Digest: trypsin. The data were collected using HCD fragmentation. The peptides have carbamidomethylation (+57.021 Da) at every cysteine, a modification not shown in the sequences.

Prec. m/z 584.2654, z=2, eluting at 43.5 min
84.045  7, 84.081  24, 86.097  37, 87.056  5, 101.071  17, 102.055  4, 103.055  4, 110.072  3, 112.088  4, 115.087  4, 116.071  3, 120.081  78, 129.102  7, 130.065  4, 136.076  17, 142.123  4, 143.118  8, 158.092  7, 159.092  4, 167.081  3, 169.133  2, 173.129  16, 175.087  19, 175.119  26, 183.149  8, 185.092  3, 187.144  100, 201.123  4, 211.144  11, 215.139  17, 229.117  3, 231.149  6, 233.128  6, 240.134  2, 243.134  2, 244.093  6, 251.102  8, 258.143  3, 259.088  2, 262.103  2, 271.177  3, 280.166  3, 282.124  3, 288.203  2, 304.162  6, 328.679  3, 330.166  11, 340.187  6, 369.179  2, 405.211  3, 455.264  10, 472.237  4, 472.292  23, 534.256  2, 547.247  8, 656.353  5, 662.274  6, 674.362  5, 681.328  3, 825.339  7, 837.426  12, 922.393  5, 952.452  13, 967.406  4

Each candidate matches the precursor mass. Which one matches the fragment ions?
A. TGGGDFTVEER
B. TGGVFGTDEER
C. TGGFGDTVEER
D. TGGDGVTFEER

Selected: D, TGGDGVTFEER. b and y ions that find a matching peak: 3 for A, 3 for B, 3 for C and 5 for D.

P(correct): 95%
Explained peaks:
immonium F	120.081
y1	175.119
y8	952.452
y7	837.426
immonium E-H2O	84.045
y1-NH3	158.092
y2	304.162
immonium E	102.055
immonium R-NH3	112.088
y5	681.328